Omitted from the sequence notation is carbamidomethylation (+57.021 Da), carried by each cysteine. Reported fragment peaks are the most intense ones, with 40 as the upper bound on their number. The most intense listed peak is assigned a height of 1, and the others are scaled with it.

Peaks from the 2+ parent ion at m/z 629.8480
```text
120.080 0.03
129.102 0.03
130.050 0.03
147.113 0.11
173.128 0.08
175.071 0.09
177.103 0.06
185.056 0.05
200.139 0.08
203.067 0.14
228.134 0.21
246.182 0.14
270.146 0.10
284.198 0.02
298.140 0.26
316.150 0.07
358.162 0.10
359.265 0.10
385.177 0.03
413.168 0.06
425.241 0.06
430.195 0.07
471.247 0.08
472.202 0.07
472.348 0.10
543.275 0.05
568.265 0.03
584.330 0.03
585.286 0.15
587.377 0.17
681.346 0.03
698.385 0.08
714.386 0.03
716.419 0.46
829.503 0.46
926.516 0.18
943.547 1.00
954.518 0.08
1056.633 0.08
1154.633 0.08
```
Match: DSINLEDLIVK
Probability: 0.99
Competing matches: none
Modified residues: none | Formula: C55H95N13O20 | Calculated mass: 1257.6816 Da | Backbone bonds with an ion: 9 of 10 | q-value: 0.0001
Identified fragments: y1-H2O = 129.102, y1 = 147.113, a2 = 175.071, b2-H2O = 185.056, int IN-CO = 200.139, b2 = 203.067, int IN = 228.134, y2 = 246.182, b3-H2O = 298.140, b3 = 316.150, int LED = 358.162, y3 = 359.265, b4-NH3 = 413.168, b4 = 430.195, int LEDL = 471.247, int NLED = 472.202, y4 = 472.348, b5 = 543.275, y5 = 587.377, y6 = 716.419, y7 = 829.503, y8-NH3 = 926.516, y8 = 943.547, y9 = 1056.633

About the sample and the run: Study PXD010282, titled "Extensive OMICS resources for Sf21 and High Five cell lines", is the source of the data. The study's record names Spodoptera frugiperda and Trichoplusia ni. Digest: trypsin. Where isotope peaks gave a fragment's charge, it was converted to its singly charged m/z.